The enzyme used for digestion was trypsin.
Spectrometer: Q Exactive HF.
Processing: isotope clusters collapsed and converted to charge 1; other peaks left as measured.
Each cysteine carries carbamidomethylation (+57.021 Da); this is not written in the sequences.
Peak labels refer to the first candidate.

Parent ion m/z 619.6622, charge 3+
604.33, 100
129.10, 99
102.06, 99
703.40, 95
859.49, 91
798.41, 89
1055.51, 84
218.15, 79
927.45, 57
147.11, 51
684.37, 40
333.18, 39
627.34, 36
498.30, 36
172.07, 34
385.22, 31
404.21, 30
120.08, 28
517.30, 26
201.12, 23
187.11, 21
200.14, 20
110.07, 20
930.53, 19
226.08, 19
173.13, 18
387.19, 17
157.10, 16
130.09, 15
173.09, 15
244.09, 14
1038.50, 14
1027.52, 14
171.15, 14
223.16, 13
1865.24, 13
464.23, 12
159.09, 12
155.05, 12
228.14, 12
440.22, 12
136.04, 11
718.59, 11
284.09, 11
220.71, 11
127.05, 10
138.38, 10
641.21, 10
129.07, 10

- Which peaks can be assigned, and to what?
  604.33 -> y6; 129.10 -> y1-H2O; 102.06 -> imm. E; 703.40 -> y7; 859.49 -> y9; 798.41 -> b7; 1055.51 -> b10; 218.15 -> y2; 927.45 -> b8; 147.11 -> y1; 684.37 -> b6; 333.18 -> y3; 627.34 -> b5; 498.30 -> b4; 172.07 -> int. GN; 385.22 -> b3; 404.21 -> y4; 517.30 -> y5; 201.12 -> y2-NH3; 187.11 -> int. VS; 200.14 -> y2-H2O; 930.53 -> y10; 226.08 -> int. NE-H2O; 387.19 -> y4-NH3; 157.10 -> int. GV; 130.09 -> y1-NH3; 244.09 -> int. NE; 1038.50 -> b10-NH3; 1027.52 -> a10; 464.23 -> b8^2; 228.14 -> int. AGV; 129.07 -> int. AG

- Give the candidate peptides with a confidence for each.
  1) RLDLEGNEAGVVSLADAK | very strong